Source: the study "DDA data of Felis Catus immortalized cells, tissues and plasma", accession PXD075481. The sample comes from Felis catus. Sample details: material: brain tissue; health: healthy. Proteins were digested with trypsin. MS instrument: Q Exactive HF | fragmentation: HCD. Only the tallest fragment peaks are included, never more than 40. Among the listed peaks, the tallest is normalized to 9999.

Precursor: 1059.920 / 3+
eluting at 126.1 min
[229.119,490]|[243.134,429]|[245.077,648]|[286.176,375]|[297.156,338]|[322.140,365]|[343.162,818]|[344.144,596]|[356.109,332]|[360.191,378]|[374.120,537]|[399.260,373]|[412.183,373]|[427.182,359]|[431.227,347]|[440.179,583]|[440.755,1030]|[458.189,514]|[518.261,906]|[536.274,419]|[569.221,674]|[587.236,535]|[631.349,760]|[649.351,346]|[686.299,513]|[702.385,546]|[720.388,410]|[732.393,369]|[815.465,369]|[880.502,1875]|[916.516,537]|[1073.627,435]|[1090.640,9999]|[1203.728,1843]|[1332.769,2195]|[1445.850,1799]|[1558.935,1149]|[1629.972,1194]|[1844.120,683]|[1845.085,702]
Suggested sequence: GGVEDEVTLSAYITIALLEIPLPATHTVVR
Est. probability: 0.90
Calculated mass: 3176.7333 Da; Intensity explained: 80%; Bonds covered: 12 of 29; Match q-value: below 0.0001; Taxon: Felis catus; Precursor neutral mass: 3176.738 Da
Peak annotations: 229.119 (internal VE); 243.134 (internal LE); 245.077 (internal ED); 286.176 (internal TIA); 322.140 (internal SAY); 343.162 (b4); 344.144 (internal VED); 356.109 (internal EDE-18); 374.120 (internal EDE); 399.260 (internal ITIA); 440.179 (b5-18); 440.755 (y8^2+); 458.189 (b5); 569.221 (b6-18); 587.236 (b6); 686.299 (b7); 880.502 (y8); 1090.640 (y10); 1203.728 (y11); 1332.769 (y12); 1445.850 (y13); 1558.935 (y14); 1629.972 (y15); 1844.120 (y17)